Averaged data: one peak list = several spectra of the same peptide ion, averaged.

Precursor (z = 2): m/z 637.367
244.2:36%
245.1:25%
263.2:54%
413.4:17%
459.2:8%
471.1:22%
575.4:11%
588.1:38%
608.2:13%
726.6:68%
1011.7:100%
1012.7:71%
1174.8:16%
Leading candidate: VYADVNVLRPK
How sure: near certain
PTMs: none
Formula: C58H96N16O16
Bond coverage: 6 of 10
Protein match: Casein kinase II subunit alpha (ACK2, P28523)
Residues: 6-16
Ion assignments:
244.2 y2 +PK
726.6 y6
413.4 y7^2 +V
471.1 y8^2 +D
1011.7 y9 +A
1174.8 y10 +Y
588.1 y10^2
263.2 b2 +VY
1012.7 y9 13C

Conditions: The sample analysed here came from Zea mays. Dissociation method: HCD. Fragment masses are of low resolution, good to about 0.5 m/z.